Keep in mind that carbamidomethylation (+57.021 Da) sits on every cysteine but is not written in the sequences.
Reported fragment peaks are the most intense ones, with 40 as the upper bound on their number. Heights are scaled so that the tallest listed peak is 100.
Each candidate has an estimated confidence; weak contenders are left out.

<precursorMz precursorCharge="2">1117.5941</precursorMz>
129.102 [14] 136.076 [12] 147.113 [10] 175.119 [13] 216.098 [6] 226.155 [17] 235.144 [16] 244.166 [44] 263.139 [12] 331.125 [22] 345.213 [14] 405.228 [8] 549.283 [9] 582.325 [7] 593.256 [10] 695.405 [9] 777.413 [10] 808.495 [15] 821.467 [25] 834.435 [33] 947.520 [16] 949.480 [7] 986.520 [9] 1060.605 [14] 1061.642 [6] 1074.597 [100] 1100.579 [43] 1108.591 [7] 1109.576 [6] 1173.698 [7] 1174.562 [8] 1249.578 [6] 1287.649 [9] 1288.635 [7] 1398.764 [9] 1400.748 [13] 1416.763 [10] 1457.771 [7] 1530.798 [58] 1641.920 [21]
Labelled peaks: 147.11 [y1 +K], 244.17 [y2 +P], 345.21 [y3 +T], 777.41 [y7], 834.44 [y8 +G], 947.52 [y9 +L], 1060.61 [y10 +L], 1173.70 [y11 +L], 1416.76 [y13 +DQ], 1641.92 [y15 +PK], 821.47 [y15^2], 986.52 [y18^2 +SQD], 263.14 [b2 +YV], 593.26 [b5 +SQD], 1174.56 [b10], 1287.65 [b11 +L], 1400.75 [b12 +L], 1457.77 [b13 +G], 129.10 [y1-H2O], 226.16 [y2-H2O], 1398.76 [y13-H2O], 235.14 [a2], 1108.59 [parent-H2O^2], 216.10 [internal SQ], 331.13 [internal SQD], 582.33 [internal PKDQL], 695.41 [internal PKDQLL], 136.08 [imm(Y)]
Putative peptide: YVSQDPKDQLLLGPTYATPK, confident, 99%
Chemical formula: C102H160N24O32
Theoretical neutral mass: 2233.1630 Da
Matched intensity: 59%
Protein match: Trifunctional enzyme subunit beta, mitochondrial (HADHB, P55084)
Residues: 342-361
Observed mass: 2233.174 Da
Order taken from the database: Y1-V2, S3-D5, P6-K7, D8-Q9, P14-A17

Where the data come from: Sample: Homo sapiens. Tandem mass spectra were obtained by HCD.